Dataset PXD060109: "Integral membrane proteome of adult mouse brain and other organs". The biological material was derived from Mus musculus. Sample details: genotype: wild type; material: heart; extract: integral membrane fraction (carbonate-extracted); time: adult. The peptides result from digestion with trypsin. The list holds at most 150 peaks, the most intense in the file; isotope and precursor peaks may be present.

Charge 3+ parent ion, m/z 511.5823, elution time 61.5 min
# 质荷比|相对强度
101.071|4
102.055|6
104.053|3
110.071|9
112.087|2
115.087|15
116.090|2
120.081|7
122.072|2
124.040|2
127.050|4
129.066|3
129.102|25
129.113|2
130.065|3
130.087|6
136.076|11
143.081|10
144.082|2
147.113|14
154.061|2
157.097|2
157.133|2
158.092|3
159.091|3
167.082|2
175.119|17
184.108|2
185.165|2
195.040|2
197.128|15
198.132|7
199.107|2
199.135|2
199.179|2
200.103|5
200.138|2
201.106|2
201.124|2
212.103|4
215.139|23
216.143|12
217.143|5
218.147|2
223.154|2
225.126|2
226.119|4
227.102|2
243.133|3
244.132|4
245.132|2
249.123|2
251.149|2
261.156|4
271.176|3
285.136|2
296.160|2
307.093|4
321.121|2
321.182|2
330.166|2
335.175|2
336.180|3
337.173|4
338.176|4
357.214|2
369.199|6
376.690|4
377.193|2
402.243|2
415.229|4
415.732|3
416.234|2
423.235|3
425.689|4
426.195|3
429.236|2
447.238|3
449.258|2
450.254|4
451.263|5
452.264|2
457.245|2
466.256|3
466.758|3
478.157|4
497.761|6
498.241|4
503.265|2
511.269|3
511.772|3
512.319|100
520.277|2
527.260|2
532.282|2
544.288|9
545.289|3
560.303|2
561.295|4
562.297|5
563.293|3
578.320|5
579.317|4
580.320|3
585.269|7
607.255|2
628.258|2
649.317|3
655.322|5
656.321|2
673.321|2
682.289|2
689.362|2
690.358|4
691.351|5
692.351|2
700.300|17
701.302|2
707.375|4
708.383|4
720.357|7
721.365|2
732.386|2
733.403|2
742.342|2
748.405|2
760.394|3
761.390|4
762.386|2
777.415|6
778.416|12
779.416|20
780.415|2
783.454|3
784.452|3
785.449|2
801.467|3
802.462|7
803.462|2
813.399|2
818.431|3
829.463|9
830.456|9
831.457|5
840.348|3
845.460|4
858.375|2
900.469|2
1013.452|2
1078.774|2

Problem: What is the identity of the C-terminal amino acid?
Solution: Arginine (R)

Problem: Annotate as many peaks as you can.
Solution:
175.119 y1
369.199 y3
498.241 y4
585.269 y5
700.300 y6
1013.452 y9
244.132 b2
357.214 b3
520.277 b4
649.317 b5
720.357 b6
158.092 y1-NH3
682.289 y6-H2O
226.119 b2-H2O
227.102 b2-NH3
102.055 Imm-E
110.071 Imm-H
112.087 Imm-R-NH3
129.113 Imm-R
136.076 Imm-Y
701.302 y6 isotope
721.365 b6 isotope

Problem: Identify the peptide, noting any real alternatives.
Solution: KDLYEAIDSEGHR
Chance of being right: 0.99
Also possible: nothing close